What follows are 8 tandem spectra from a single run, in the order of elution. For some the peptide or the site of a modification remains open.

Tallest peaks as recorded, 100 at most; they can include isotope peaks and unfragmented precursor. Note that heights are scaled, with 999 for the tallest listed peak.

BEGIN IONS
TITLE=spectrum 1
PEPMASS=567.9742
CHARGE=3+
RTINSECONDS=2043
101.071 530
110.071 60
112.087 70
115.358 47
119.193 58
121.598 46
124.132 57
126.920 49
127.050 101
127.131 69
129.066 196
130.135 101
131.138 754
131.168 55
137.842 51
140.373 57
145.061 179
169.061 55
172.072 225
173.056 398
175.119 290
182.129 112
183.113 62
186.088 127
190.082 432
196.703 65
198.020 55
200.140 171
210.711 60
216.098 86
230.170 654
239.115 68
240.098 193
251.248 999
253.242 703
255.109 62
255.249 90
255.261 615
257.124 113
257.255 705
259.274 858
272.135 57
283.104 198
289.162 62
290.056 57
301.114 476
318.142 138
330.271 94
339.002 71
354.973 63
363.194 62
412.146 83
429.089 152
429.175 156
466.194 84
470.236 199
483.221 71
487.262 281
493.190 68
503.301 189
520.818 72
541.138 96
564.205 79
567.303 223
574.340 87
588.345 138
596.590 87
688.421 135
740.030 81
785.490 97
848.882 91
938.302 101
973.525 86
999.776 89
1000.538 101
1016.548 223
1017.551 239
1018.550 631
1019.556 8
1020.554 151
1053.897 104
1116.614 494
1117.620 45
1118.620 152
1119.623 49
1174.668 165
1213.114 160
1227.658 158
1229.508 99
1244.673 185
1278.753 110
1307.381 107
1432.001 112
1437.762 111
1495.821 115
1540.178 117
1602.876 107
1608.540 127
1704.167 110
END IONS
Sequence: DGQQVGATTK(+229.16)PTNR (confidence 99%)
Modifications: a TMT 6/10/11-plex tag on K10; Theoretical neutral mass: 1700.9009 Da; Matched intensity: 27%; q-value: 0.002
Peak annotations: 101.071 = Imm-Q, 112.087 = Imm-R-NH3, 127.131 = tag reporter, 130.135 = tag reporter, 131.138 = tag reporter, 145.061 = a(2)+, 173.056 = b(2)+, 175.119 = y(1)+, 230.170 = cleaved tag, 272.135 = y(2)-NH3+, 283.104 = b(3)-H2O+, 289.162 = y(2)+, 301.114 = b(3)+, 412.146 = b(4)-NH3+, 429.175 = b(4)+, 470.236 = y(4)-NH3+, 487.262 = y(4)+, 1174.668 = y(9)+

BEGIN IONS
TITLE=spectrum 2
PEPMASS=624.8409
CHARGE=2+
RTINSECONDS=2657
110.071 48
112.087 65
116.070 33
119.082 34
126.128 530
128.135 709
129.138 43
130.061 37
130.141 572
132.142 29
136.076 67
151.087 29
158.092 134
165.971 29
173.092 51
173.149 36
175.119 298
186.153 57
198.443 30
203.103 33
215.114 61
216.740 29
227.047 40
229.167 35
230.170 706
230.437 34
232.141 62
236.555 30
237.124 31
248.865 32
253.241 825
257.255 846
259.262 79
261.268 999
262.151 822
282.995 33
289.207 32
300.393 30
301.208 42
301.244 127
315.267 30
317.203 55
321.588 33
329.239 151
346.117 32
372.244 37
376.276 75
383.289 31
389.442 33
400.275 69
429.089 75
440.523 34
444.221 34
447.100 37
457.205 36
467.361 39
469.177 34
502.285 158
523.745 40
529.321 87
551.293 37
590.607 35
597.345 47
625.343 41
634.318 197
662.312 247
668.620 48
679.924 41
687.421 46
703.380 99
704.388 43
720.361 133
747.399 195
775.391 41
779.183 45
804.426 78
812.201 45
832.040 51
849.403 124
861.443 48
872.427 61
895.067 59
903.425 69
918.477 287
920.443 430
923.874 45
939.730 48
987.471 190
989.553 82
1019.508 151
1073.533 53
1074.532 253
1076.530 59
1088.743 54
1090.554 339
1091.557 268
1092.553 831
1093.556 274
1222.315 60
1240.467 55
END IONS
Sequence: (+229.16)-VAQ(+0.98)SSTGGVGR (confidence 99%)
Modifications: a TMT 6/10/11-plex tag on the N-terminus and deamidation on Q3; Theoretical neutral mass: 1247.6673 Da; Matched intensity: 35%; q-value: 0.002
Peak annotations: 112.087 = Imm-R-NH3, 126.128 = tag reporter, 128.135 = tag reporter, 129.138 = tag reporter, 130.141 = tag reporter, 158.092 = y(1)-NH3+, 175.119 = y(1)+, 215.114 = y(2)-NH3+, 230.170 = cleaved tag, 232.141 = y(2)+, 301.244 = a(1)+, 329.239 = b(1)+, 400.275 = b(2)+, 529.321 = b(3)+, 703.380 = b(5)+, 704.388 = b(5)+ isotope, 720.361 = y(8)+, 804.426 = b(6)+, 849.403 = y(9)+, 861.443 = b(7)+, 903.425 = y(10)-NH3+, 918.477 = b(8)+, 920.443 = y(10)+

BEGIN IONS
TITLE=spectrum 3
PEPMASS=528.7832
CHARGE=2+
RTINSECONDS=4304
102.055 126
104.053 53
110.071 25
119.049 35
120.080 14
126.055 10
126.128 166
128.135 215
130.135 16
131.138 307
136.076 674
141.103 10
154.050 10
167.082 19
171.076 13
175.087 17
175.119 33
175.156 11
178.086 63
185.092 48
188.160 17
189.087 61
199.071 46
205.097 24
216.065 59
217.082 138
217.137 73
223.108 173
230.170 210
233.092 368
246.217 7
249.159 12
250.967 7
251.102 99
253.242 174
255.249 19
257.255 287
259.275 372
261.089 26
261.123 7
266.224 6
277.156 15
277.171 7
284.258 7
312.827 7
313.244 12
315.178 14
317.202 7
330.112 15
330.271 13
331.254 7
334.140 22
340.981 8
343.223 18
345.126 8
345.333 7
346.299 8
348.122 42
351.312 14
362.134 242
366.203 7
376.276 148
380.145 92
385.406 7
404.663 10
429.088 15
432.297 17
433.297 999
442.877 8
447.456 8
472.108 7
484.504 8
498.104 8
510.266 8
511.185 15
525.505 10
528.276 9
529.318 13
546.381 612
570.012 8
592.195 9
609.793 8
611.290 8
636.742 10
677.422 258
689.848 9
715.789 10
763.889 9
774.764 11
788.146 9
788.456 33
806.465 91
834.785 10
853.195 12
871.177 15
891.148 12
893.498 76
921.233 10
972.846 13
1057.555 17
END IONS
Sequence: YSEMIGK(+229.16) (confidence 99%)
Modifications: a TMT 6/10/11-plex tag on K7; Theoretical neutral mass: 1055.5524 Da; Matched intensity: 74%; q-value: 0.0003
Peak annotations: 102.055 = Imm-E, 104.053 = Imm-M, 126.128 = tag reporter, 128.135 = tag reporter, 130.135 = tag reporter, 131.138 = tag reporter, 136.076 = Imm-Y, 189.087 = int SE-CO, 199.071 = int SE-H2O, 217.082 = int SE, 223.108 = a(2)+, 230.170 = cleaved tag, 233.092 = b(2)-H2O+, 251.102 = b(2)+, 261.089 = int EM, 330.112 = int SEM-H2O, 348.122 = int SEM, 362.134 = b(3)-H2O+, 376.276 = y(1)+, 380.145 = b(3)+, 433.297 = y(2)+, 511.185 = b(4)+, 546.381 = y(3)+, 677.422 = y(4)+, 788.456 = y(5)-H2O+, 806.465 = y(5)+, 893.498 = y(6)+

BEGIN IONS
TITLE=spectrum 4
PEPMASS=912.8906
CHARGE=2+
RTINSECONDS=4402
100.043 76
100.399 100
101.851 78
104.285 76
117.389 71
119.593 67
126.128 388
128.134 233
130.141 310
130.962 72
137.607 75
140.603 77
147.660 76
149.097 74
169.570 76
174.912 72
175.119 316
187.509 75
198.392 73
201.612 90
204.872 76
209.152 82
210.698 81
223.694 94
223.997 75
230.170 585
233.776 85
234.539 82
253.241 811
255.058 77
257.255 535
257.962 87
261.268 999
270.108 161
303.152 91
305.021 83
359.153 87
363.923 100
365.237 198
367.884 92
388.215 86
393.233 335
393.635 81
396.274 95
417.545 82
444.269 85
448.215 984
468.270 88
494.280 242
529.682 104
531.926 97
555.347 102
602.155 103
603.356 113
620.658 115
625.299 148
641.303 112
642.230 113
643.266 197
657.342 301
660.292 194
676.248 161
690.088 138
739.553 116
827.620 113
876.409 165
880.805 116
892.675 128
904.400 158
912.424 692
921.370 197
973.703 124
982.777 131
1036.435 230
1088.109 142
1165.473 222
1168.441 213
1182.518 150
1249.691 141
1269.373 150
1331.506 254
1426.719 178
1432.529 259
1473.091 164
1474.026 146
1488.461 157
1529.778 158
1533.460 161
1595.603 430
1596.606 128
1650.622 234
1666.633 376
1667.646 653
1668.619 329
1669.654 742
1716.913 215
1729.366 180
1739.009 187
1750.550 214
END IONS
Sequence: (+229.16)-YTYSC(+57.02)C(+57.02)TPN(+0.98)GSER (confidence 98%)
Modifications: a TMT 6/10/11-plex tag on the N-terminus, carbamidomethylation on C5, carbamidomethylation on C6 and deamidation on N9; Theoretical neutral mass: 1823.7657 Da; Matched intensity: 30%; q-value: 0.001
Peak annotations: 126.128 = tag reporter, 128.134 = tag reporter, 130.141 = tag reporter, 175.119 = y(1)+, 230.170 = cleaved tag, 270.108 = int PN(+0.98)G, 365.237 = a(1)+, 393.233 = b(1)+, 448.215 = y(4)+, 494.280 = b(2)+, 643.266 = y(6)-NH3+, 657.342 = b(3)+, 660.292 = y(6)+, 876.409 = a(5)+, 904.400 = b(5)+, 921.370 = y(8)+, 1165.473 = b(7)+, 1168.441 = y(10)+, 1331.506 = y(11)+, 1432.529 = y(12)+

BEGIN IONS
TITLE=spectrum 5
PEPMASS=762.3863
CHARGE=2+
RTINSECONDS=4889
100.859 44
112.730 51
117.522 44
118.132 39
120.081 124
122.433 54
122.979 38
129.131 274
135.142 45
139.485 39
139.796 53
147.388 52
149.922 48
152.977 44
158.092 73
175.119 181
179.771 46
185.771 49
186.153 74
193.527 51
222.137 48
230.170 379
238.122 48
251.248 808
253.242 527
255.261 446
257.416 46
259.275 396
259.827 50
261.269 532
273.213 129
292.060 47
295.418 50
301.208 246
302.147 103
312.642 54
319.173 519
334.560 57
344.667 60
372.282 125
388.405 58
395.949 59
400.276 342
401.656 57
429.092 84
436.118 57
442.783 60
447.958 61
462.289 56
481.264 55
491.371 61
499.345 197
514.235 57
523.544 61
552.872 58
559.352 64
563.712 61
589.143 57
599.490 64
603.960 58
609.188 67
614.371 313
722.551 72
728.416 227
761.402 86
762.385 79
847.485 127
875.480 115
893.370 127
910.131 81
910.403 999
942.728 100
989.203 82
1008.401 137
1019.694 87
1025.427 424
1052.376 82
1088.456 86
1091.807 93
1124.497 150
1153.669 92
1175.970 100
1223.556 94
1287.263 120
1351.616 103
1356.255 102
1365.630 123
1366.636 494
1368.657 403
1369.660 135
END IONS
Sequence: (+229.16)-AVVN(+0.98)GGFQSDGSR (confidence 99%)
Modifications: a TMT 6/10/11-plex tag on the N-terminus and deamidation on N4; Theoretical neutral mass: 1522.7579 Da; Matched intensity: 42%; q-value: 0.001
Peak annotations: 120.081 = Imm-F, 129.131 = tag reporter, 158.092 = y(1)-NH3+, 175.119 = y(1)+, 230.170 = cleaved tag, 273.213 = a(1)+, 301.208 = b(1)+, 302.147 = y(3)-NH3+, 319.173 = y(3)+, 372.282 = a(2)+, 400.276 = b(2)+, 499.345 = b(3)+, 614.371 = b(4)+, 728.416 = b(6)+, 762.385 = prec++, 847.485 = a(7)+, 875.480 = b(7)+, 893.370 = y(9)-NH3+, 910.403 = y(9)+, 1008.401 = y(10)-NH3+, 1025.427 = y(10)+, 1124.497 = y(11)+, 1223.556 = y(12)+

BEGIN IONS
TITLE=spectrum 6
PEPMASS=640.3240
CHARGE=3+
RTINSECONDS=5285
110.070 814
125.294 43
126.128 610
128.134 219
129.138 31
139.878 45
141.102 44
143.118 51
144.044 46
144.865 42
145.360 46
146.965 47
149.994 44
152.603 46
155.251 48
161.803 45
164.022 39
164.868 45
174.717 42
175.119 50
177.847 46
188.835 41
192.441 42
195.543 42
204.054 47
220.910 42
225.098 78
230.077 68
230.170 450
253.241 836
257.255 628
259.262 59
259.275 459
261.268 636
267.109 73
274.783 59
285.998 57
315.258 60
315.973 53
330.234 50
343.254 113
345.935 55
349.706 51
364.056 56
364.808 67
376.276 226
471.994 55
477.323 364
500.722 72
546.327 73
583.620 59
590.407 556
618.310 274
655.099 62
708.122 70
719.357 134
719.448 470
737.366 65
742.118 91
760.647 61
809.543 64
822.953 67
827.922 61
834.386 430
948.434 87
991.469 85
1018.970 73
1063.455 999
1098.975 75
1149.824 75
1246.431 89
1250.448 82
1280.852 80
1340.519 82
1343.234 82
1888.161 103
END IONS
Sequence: (+229.16)-LC(+57.02)DTN(+0.98)NDHELTK(+229.16) (confidence 90%); (+229.16)-LC(+57.02)DTNN(+0.98)DHELTK(+229.16) (confidence 5%)
Modifications: a TMT 6/10/11-plex tag on the N-terminus, carbamidomethylation on C2, deamidation on N5 and a TMT 6/10/11-plex tag on K12; Theoretical neutral mass: 1917.9508 Da; Matched intensity: 51%; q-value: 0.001
Peak annotations (top candidate): 110.070 = Imm-H, 126.128 = tag reporter, 128.134 = tag reporter, 129.138 = tag reporter, 230.077 = int N(+0.98)N, 230.170 = cleaved tag, 267.109 = int HE, 315.258 = a(1)+, 343.254 = b(1)+, 376.276 = y(1)+, 477.323 = y(2)+, 590.407 = y(3)+, 618.310 = b(3)+, 719.357 = b(4)+, 719.448 = y(4)+, 834.386 = b(5)+, 948.434 = b(6)+, 1063.455 = b(7)+

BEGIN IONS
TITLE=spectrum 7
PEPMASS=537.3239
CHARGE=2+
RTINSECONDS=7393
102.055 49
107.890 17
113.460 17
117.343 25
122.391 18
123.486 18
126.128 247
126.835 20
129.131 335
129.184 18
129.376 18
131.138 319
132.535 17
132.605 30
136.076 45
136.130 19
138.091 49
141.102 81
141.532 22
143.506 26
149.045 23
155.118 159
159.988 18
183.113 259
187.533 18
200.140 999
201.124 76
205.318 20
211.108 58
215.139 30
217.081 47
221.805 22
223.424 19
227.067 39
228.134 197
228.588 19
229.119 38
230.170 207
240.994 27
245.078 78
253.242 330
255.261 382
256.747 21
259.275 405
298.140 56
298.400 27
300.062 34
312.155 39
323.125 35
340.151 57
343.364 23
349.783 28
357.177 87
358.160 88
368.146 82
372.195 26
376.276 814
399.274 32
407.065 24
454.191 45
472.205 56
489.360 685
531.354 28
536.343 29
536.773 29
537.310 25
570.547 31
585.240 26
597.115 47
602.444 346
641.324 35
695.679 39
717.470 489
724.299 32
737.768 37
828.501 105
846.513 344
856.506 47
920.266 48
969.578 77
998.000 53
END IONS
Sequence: NLEDLIK(+229.16) (confidence 45%); NIEDILK(+229.16) (confidence 45%)
Peak annotations (top candidate): 102.055 = Imm-E, 126.128 = tag reporter, 129.131 = tag reporter, 131.138 = tag reporter, 200.140 = a(2)+, 201.124 = int DL-CO, 211.108 = b(2)-NH3+, 217.081 = int ED-CO, 227.067 = int ED-H2O, 228.134 = b(2)+, 229.119 = int DL, 230.170 = cleaved tag, 245.078 = int ED, 340.151 = b(3)-NH3+, 357.177 = b(3)+, 358.160 = int LED, 376.276 = y(1)+, 454.191 = b(4)-H2O+, 472.205 = b(4)+, 489.360 = y(2)+, 602.444 = y(3)+, 717.470 = y(4)+, 828.501 = y(5)-H2O+, 846.513 = y(5)+

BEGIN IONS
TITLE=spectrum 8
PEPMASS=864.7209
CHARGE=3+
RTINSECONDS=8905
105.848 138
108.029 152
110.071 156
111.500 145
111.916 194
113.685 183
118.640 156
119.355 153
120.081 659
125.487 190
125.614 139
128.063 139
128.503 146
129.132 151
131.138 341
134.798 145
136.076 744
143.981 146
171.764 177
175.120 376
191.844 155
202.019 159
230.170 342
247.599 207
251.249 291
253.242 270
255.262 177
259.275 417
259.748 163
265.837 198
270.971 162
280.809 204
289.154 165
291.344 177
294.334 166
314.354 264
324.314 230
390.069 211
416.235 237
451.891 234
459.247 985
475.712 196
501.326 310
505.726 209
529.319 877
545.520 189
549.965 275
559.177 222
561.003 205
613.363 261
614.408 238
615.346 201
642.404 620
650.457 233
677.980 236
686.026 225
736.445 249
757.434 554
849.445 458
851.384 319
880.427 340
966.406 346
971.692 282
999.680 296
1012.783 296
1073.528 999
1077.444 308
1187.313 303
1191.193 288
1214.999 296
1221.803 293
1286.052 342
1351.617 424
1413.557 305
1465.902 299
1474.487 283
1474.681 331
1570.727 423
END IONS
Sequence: (+229.16)-EGLIN(+0.98)GGSDYDFQDNYDHFR (confidence 99%)
Modifications: a TMT 6/10/11-plex tag on the N-terminus and deamidation on N5; Theoretical neutral mass: 2591.1404 Da; Matched intensity: 40%; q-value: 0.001
Peak annotations: 110.071 = Imm-H, 120.081 = Imm-F, 129.132 = tag reporter, 131.138 = tag reporter, 136.076 = Imm-Y, 175.120 = y(1)+, 230.170 = cleaved tag, 416.235 = b(2)+, 459.247 = y(3)+, 501.326 = a(3)+, 529.319 = b(3)+, 614.408 = a(4)+, 642.404 = b(4)+, 757.434 = b(5)+, 851.384 = y(6)+, 966.406 = y(7)+, 1073.528 = b(9)+, 1077.444 = y(8)-NH3+, 1351.617 = b(11)+

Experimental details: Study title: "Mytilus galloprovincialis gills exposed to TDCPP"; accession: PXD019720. Sample: Mytilus galloprovincialis. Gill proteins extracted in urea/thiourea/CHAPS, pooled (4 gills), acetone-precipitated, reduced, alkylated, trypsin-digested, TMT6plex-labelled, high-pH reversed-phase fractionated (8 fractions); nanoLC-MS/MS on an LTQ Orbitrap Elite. The sample: run type: fraction series; material: gills; mixed conditions: control, solvent control (acetone) and TDCPP 10 µg/L at 7 and 28 days; extract: high pH reversed-phase peptide fraction; fraction: fraction 2. The protease here was trypsin. Measurements were performed with LTQ Orbitrap Elite as the instrument.